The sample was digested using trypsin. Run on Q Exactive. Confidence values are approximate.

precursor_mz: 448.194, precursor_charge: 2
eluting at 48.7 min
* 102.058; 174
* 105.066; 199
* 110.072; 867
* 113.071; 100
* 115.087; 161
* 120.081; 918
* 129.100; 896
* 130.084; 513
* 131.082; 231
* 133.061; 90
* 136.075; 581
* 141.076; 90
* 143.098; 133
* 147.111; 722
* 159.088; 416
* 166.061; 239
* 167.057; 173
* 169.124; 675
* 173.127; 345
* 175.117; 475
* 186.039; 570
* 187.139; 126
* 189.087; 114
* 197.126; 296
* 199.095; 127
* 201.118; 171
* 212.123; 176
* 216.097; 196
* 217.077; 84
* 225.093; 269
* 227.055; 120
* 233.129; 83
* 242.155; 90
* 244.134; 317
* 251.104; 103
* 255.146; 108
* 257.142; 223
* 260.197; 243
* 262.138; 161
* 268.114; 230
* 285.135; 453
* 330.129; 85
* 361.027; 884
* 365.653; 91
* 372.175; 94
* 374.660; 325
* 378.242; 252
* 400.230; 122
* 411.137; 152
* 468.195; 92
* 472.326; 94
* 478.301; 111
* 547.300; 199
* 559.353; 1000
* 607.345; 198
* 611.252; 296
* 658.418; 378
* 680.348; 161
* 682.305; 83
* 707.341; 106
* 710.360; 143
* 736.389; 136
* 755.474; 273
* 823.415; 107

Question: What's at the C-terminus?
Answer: K (lysine).

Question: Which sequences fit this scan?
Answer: FHSLC(mmts)DK
Confidence: 95%
Competing matches: none in contention

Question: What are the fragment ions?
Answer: 110.072 immonium H; 120.081 immonium F; 130.084 y1-NH3; 147.111 y1; 244.134 y2-H2O; 257.142 a2; 262.138 y2; 285.135 b2; 365.653 y6-H2O++; 374.660 y6++; 411.137 y3; 611.252 y5